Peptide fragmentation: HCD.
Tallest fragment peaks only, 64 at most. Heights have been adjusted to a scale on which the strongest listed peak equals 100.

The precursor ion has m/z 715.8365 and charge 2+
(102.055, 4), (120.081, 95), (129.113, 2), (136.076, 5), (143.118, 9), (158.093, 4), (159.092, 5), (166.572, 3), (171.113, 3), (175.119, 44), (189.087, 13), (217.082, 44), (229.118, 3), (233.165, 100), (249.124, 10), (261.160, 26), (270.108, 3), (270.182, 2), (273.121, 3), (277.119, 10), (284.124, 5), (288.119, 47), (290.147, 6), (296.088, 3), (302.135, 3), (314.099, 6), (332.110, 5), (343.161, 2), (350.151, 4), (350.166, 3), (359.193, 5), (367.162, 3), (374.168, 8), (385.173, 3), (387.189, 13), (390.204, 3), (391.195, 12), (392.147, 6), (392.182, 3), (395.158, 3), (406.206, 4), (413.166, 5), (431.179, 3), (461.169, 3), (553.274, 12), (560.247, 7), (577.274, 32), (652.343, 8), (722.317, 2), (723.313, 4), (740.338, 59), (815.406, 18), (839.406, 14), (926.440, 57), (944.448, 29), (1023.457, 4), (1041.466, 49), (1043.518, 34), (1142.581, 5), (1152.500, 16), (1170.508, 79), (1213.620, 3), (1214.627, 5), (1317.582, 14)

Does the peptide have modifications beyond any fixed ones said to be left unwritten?
The answer is no.

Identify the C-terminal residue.
R, arginine.

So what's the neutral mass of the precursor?
Evaluating 2 × (m/z − 1.00728) gives 1429.658 Da.

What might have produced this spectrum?
- LFEDSVYWTDR | 99%

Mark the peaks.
{"immonium E": 102.055, "immonium F": 120.081, "immonium R": 129.113, "immonium Y": 136.076, "y1-NH3": 158.093, "immonium W": 159.092, "y1": 175.119, "internal TD-CO": 189.087, "internal TD": 217.082, "a2": 233.165, "internal FE-CO": 249.124, "b2": 261.160, "y2-NH3": 273.121, "internal FE": 277.119, "internal DSV-H2O": 284.124, "y2": 290.147, "internal DSV": 302.135, "internal EDS-H2O": 314.099, "internal EDS": 332.110, "internal YW": 350.151, "y3-NH3": 374.168, "b3": 390.204, "y3": 391.195, "internal FED": 392.147, "internal EDSV": 431.179, "y4-NH3": 560.247, "y4": 577.274, "y5-NH3": 723.313, "y5": 740.338, "y6": 839.406, "y7": 926.440, "y8-H2O": 1023.457, "y8": 1041.466, "y9-H2O": 1152.500, "y9": 1170.508, "y10": 1317.582}

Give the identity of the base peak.
The ion a2 gives the peak at m/z 233.165; it corresponds to the first 2 residues (LF), charge 1+, minus CO.

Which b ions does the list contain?
b2 and b3.

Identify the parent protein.
Low-density lipoprotein receptor-related protein 2 (LRP2, P98164), residues 1650 to 1660.